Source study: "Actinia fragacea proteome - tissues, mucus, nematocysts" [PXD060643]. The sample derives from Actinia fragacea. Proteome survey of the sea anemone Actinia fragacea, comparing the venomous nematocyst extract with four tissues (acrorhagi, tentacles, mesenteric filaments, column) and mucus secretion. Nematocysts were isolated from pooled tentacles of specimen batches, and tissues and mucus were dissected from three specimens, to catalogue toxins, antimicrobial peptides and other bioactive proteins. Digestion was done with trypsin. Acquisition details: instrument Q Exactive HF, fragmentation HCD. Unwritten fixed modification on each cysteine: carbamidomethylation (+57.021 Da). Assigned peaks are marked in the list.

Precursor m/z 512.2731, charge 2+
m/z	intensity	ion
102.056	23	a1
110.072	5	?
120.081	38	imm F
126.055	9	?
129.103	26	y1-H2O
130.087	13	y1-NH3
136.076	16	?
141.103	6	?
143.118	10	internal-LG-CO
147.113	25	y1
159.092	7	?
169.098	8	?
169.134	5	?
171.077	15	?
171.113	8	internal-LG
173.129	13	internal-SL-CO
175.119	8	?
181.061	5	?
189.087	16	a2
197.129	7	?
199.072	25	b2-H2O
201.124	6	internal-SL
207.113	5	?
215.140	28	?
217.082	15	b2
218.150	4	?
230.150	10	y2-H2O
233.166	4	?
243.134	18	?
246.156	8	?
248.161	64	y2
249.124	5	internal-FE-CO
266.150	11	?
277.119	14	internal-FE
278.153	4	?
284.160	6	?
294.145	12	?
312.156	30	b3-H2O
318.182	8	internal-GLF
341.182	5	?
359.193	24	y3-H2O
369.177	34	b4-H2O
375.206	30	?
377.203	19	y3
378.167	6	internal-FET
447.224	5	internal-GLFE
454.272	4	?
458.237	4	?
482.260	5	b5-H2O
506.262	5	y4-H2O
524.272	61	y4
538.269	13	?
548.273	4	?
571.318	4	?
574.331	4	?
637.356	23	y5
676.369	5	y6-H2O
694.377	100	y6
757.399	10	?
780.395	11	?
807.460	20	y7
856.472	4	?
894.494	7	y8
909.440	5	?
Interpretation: ESLGLFETK
Estimated probability: 99%
PTMs: none
Formula: C46H74N10O16
Calculated monoisotopic mass: 1022.5284 Da
Precursor error: +3.1 ppm
Cleavages seen: 8 of 8
Protein: Programmed cell death 6-interacting protein-like (LOC116298363, A0A6P8IB78)
Location: 290-298
Measured neutral mass: 1022.532 Da
Residues whose order the peaks leave open: none